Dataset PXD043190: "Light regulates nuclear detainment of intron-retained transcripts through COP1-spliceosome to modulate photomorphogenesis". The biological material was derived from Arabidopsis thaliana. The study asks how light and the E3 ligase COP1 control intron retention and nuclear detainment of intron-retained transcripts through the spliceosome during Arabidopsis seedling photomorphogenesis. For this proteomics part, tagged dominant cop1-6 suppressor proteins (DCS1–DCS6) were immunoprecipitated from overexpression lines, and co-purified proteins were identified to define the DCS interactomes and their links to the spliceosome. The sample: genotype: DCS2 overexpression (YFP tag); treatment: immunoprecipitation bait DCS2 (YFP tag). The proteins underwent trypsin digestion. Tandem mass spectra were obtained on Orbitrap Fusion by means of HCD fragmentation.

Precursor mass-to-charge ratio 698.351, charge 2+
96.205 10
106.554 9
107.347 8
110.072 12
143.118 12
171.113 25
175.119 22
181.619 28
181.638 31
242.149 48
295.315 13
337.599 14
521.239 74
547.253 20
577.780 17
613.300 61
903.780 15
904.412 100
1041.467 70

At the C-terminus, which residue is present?
The residue is arginine (R).

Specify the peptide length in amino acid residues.
13 residues in total.

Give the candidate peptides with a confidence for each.
AVAIHGGKDQEDR [firm]

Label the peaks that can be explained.
904.412 = y8+; 521.239 = y9++; 1041.467 = y9+; 613.300 = y11++; 242.149 = b3+; 171.113 = b2+; 175.119 = y1+; 577.780 = y10++; 143.118 = a2+; 110.072 = imm H

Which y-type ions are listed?
y1, y8, y9, y10 and y11.

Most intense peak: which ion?
Ion y8+ is the peak at m/z 904.412: the last 8 residues (GGKDQEDR), charge 1+.

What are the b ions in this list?
b2 and b3.